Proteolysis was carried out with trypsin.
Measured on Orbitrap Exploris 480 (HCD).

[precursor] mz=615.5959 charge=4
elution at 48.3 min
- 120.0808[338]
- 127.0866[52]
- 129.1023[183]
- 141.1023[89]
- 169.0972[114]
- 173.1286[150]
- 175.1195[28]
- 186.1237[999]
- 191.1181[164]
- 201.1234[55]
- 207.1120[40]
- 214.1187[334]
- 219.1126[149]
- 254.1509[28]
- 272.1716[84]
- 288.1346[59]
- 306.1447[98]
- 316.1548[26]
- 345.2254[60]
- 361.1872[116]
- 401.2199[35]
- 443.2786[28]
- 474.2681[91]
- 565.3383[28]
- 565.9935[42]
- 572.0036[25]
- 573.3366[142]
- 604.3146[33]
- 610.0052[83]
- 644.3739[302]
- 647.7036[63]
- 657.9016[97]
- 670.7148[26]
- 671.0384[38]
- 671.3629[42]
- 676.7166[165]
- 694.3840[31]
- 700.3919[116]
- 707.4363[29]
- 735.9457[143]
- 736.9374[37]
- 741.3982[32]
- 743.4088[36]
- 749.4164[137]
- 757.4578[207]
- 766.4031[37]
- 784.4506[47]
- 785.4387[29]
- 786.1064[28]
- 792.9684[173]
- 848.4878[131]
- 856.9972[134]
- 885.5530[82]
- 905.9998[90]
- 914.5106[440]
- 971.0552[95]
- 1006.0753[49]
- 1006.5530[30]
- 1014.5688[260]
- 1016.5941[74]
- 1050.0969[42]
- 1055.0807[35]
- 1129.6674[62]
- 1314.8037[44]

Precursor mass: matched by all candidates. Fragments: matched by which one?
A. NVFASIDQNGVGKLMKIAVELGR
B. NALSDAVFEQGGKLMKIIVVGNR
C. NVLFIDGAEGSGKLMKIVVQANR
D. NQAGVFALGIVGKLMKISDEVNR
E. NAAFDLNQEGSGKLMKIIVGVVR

The answer is A. Matched b and y ions: 28 for A, 2 for B, 4 for C, 1 for D and 5 for E.

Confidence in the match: secure
Peaks accounted for:
175.1195,y1+
345.2254,y3+
474.2681,y4+
573.3366,y5+
644.3739,y6+
757.4578,y7+
885.5530,y8+
443.2786,y8++
1016.5941,y9+
565.3383,y10++
1314.8037,y12+
657.9016,y12++
707.4363,y13++
735.9457,y14++
792.9684,y15++
856.9972,y16++
914.5106,y17++
610.0052,y17+++
971.0552,y18++
647.7036,y18+++
1014.5688,y19++
676.7166,y19+++
1050.0969,y20++
700.3919,y20+++
749.4164,y21+++
214.1187,b2+
361.1872,b3+
743.4088,b21+++
784.4506,y15-NH3++
848.4878,y16-NH3++
905.9998,y17-NH3++
186.1237,a2+
173.1286,int. SI-CO
191.1181,int. FA-CO
201.1234,int. SI
219.1126,int. FA
288.1346,int. FAS-H2O
306.1447,int. FAS
120.0808,immonium F